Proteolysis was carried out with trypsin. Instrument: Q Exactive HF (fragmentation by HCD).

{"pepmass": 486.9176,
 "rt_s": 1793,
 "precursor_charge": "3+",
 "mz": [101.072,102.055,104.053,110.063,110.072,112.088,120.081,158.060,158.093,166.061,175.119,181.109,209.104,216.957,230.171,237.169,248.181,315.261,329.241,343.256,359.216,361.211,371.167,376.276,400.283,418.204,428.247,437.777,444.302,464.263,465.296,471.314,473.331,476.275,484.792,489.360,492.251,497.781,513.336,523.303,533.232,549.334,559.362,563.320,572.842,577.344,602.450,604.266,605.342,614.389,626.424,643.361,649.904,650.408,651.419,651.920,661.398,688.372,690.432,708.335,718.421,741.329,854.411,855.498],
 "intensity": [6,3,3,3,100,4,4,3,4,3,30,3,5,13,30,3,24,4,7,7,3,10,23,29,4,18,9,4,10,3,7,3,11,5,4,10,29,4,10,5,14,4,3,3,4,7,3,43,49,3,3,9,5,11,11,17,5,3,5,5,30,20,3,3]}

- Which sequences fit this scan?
  [TMT6plex]-MMLIHADQDR (99%)

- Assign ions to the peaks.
  110.072 H immonium; 605.342 b3; 604.266 y5; 230.171 tag ion; 718.421 b4; 175.119 y1; 492.251 b2; 371.167 y6^2+; 741.329 y6; 418.204 y3; 533.232 y4; 361.211 b1; 428.247 b5^2+; 577.344 a3; 101.072 Q immonium; 209.104 int HA; 158.093 y1-NH3; 112.088 R-NH3 immonium; 181.109 int HA-CO; 854.411 y7; 104.053 M immonium

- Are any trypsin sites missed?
  Missed cleavages: none.

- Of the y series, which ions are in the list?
  y1, y3, y4, y5, y6 and y7.